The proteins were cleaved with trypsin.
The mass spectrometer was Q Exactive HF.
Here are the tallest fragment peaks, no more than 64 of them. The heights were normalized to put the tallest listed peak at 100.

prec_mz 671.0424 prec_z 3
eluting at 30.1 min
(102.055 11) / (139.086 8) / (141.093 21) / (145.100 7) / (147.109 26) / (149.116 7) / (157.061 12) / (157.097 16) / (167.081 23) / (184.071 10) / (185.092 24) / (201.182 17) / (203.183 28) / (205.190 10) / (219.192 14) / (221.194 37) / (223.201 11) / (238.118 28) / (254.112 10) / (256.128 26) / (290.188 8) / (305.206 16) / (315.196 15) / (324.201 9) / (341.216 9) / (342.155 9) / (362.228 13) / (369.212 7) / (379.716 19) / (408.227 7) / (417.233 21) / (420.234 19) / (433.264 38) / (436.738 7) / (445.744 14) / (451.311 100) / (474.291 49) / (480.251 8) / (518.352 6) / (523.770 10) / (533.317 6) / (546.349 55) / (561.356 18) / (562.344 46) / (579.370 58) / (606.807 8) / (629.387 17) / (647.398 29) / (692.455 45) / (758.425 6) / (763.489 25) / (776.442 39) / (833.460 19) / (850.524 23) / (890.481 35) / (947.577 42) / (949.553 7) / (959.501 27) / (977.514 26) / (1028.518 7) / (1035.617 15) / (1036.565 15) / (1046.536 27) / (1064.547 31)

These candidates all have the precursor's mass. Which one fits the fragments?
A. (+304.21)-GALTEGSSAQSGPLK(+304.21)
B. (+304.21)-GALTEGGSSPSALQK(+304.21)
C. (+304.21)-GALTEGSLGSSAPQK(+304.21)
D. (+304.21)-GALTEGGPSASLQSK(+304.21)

B, that is, (+304.21)-GALTEGGSSPSALQK(+304.21). Matches among the b and y ions: 7 for A, 17 for B, 9 for C and 8 for D.

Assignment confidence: near certain, 99%
Fragment ions:
y1	451.311
y2	579.370
y2(2+)	290.188
y3	692.455
y4	763.489
y5	850.524
y6	947.577
y6(2+)	474.291
b1	362.228
b2	433.264
b3	546.349
b4	647.398
b5	776.442
b6	833.460
b7	890.481
b8	977.514
b9	1064.547
y2-NH3	562.344
b4-H2O	629.387
b5-H2O	758.425
b8-H2O	959.501
b9-H2O	1046.536
a3	518.352
internal SP-CO	157.097
internal SP-H2O	167.081
internal SP	185.092
internal PSA-H2O	238.118
internal PSA	256.128
internal PSAL	369.212
immonium E	102.055